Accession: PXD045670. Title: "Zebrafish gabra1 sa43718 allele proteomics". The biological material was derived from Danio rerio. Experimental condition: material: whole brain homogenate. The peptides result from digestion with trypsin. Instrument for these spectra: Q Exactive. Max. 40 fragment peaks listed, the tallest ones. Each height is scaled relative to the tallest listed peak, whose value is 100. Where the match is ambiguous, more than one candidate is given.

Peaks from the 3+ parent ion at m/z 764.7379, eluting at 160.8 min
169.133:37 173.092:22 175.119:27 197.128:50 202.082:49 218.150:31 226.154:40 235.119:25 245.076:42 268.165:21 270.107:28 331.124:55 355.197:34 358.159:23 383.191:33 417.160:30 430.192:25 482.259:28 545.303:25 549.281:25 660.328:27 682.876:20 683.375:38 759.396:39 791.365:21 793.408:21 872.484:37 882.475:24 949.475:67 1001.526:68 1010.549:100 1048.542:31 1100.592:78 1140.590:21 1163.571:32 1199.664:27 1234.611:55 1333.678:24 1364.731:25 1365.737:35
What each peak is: 218.150 (y2), 1010.549 (y9), 1364.731 (y12), 682.876 (y12++), 173.092 (b2), 417.160 (b4), 270.107 (b3-H2O), 1365.737 (y12 iso1)
Ranking:
1. ATDEILAVDPKEPPEIQLDAK (probable, 90%)
Mods: none | Molecular formula: C101H166N24O36 | Calculated monoisotopic mass: 2291.1897 Da | Precursor error: +1.0 ppm | Bonds covered: 5 of 20 | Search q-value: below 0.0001 | Source protein: Titin isoform X1 (ttn.1, A0AC58GHJ4) | Protein positions: 7949-7969 | Measured neutral mass: 2291.192 Da | Residues the ladder does not order: A1-T2, D3-E4, I5-D9, P10-E12, P13-D19, A20-K21
Likely co-fragmented peptide: VPVADVSVVDLTC(+57.02)R (2+), giving 175.119 (y1), 197.128 (b2), 482.259 (b5), 549.281 (y4), 949.475 (y8), 1048.542 (y9), 1163.571 (y10), 1234.611 (y11), 1333.678 (y12)